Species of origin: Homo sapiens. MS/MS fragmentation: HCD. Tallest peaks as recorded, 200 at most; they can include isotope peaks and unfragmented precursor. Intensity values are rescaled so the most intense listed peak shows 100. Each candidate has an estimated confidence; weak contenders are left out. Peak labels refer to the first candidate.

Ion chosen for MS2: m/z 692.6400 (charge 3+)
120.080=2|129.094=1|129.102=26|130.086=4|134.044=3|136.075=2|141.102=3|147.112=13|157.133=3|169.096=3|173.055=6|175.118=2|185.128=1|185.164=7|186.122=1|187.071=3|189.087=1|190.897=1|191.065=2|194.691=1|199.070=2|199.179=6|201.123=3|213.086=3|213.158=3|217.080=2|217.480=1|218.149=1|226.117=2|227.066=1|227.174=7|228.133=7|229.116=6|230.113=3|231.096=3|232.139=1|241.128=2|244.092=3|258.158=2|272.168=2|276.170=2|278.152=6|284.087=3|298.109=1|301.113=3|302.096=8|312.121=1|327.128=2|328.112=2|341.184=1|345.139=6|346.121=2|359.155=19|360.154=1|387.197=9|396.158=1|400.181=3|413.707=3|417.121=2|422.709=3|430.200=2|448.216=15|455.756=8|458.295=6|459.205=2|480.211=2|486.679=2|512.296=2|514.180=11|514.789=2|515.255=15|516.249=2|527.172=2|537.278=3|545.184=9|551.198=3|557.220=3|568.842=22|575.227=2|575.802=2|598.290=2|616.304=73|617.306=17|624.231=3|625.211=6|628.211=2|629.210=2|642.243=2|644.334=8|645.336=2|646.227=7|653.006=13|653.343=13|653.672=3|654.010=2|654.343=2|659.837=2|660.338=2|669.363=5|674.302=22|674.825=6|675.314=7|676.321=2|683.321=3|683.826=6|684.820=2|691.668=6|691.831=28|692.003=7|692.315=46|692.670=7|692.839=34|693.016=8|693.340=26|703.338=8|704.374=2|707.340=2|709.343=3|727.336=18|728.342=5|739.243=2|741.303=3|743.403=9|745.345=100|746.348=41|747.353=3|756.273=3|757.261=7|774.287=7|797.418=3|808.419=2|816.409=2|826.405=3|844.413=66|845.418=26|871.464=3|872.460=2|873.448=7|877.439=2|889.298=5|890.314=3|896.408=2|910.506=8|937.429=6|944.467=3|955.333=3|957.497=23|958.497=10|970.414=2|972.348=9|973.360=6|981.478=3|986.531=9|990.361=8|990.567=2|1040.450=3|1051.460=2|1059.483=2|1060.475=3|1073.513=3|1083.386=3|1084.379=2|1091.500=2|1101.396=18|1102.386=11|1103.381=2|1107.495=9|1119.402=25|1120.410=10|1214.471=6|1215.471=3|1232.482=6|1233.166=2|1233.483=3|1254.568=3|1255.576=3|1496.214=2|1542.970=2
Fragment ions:
134.044,y1 +D
191.065,y2 +G
359.155,y4 +PA
515.255,y5 +R
616.304,y6 +T
745.345,y7 +E
844.413,y8 +V
422.709,y8^2
957.497,y9 +L
173.055,b2 +DG
302.096,b3 +E
417.121,b4 +D
545.184,b5 +Q
646.227,b6 +T
774.287,b7 +Q
990.361,b9 +DT
1119.402,b10 +E
1232.482,b11 +L
244.092,y3-18
598.290,y6-18
727.336,y7-18
826.405,y8-18
413.707,y8-18^2
284.087,b3-18
527.172,b5-18
756.273,b7-18
757.261,b7-17
972.348,b9-18
1101.396,b10-18
1102.386,b10-17
1214.471,b11-18
141.102,int PA-28
169.096,int PA
185.164,int LV-28
187.071,int GE
189.087,int DT-28
199.070,int DT-18
201.123,int VE-28
213.086,int TE-18
213.158,int LV
217.080,int DT
226.117,int PAG
229.116,int VE
230.113,int QT
231.096,int TE
327.128,int DQT-18
328.112,int DTE-18
345.139,int DQT
346.121,int DTE
387.197,int ETR
459.205,int DTEL
617.306,y6 isotope
728.342,y7-18 isotope
746.348,y7 isotope
747.353,y7 2nd isotope
845.418,y8 isotope
958.497,y9 isotope
1103.381,b10-17 isotope
1120.410,b10 isotope
1215.471,b11-18 isotope
1233.483,b11 isotope
Assignment: DGEDQTQDTELVETRPAGD
Est. probability: 0.99
Runners-up: n/a
Formula: C82H130N24O39 | Theoretical neutral mass: 2074.8927 Da | Mass error: +2.6 ppm | Explained intensity: 52% | Backbone bonds with an ion: 15 of 18